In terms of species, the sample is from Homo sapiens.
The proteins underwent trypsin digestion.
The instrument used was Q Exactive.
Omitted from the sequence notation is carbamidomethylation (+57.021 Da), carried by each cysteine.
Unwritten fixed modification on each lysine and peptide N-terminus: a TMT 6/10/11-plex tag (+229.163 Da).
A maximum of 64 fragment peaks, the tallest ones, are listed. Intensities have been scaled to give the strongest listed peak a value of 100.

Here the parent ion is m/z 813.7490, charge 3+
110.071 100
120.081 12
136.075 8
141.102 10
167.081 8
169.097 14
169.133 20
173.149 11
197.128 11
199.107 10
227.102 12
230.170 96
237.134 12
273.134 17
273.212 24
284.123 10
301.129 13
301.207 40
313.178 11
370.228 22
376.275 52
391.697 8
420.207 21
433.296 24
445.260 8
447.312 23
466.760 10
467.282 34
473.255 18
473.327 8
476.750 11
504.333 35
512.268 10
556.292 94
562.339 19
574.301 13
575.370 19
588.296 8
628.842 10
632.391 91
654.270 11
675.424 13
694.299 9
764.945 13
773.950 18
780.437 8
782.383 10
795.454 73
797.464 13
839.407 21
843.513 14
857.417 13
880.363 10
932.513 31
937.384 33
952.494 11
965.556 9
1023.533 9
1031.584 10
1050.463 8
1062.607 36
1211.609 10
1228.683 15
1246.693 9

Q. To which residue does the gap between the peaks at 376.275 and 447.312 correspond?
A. For a gap of 71.037, the match is alanine (A), with residue mass 71.037.

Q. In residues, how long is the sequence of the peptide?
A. The peptide has 20 residues.

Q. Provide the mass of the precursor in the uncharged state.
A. Taking the proton mass 1.00728 off the m/z and then multiplying by 3 gives 2438.225 Da.

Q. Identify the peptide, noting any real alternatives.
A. GGET(+79.97)PEGLATSVVHYGAGAK
ID confidence: 0.99

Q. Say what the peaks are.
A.
y1+ 376.28
y2+ 447.31
y3+ 504.33
y4+ 575.37
y5+ 632.39
y6+ 795.45
y7+ 932.51
y7++ 466.76
y8+ 1031.58
y14++ 780.44
b3+ 473.26
b4+ 654.27
b6+ 880.36
b7+ 937.38
b8+ 1050.46
b4-H3PO4+ 556.29
b6-H3PO4+ 782.38
b7-H3PO4+ 839.41
b8-H3PO4+ 952.49
b9-H3PO4+ 1023.53
b11-H3PO4+ 1211.61
a3+ 445.26
PE-CO internal 199.11
PE internal 227.10
VH internal 237.13
HY-CO internal 273.13
PEG internal 284.12
HY internal 301.13
immonium H 110.07
immonium Y 136.08
whole tag 230.17

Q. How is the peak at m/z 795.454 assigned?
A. Assignment for m/z 795.454: y6+, i.e. the last 6 residues (YGAGAK), charge 1+.